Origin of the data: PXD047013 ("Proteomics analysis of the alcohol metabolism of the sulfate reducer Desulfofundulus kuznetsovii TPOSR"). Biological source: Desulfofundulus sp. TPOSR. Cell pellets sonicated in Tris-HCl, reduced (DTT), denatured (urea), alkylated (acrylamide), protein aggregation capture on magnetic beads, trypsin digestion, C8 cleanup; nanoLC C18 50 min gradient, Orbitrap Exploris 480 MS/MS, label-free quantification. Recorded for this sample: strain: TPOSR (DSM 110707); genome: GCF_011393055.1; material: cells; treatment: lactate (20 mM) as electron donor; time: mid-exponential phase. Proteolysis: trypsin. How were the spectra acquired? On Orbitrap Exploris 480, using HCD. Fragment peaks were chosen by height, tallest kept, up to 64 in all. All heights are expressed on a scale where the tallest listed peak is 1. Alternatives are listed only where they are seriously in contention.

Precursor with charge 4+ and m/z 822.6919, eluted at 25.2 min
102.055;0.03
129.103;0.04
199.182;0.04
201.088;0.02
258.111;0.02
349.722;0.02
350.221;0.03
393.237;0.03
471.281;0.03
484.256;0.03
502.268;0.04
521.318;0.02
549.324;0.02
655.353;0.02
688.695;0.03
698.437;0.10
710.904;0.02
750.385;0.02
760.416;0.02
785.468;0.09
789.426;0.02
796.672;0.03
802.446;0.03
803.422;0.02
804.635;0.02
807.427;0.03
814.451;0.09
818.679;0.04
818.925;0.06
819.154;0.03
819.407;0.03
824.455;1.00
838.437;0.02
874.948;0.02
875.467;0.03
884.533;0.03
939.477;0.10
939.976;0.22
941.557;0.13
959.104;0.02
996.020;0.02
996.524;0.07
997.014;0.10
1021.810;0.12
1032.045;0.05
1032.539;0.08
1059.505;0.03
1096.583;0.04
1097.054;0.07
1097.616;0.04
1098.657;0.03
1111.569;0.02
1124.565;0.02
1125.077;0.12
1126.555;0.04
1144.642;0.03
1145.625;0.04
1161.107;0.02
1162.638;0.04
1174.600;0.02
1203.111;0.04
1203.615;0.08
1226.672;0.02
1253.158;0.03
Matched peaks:
* 939.976 = b17(2+) iso1
* 941.557 = y9
* 698.437 = y6
* 939.477 = b17(2+)
* 785.468 = y7
* 1096.583 = prec(3+)
* 129.103 = y1-H2O
* 471.281 = y9(2+)
* 393.237 = y7(2+)
* 884.533 = y8
* 102.055 = imm E
* 996.020 = b18(2+)
* 349.722 = y6(2+)
* 1124.565 = b21(2+)
* 874.948 = b16(2+)
* 549.324 = y11(2+)
* 1226.672 = y12
Best candidate: YLERLDRNGVTTVSSGEIAEGVGVSPAQVRK - 90%
Mods: none; Formula: C140H235N43O48; Theoretical neutral mass: 3286.7270 Da; Precursor mass error: +3.5 ppm; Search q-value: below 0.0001; Neutral mass: 3286.738 Da; Order not shown by the fragments: Y1-G16, P26-K31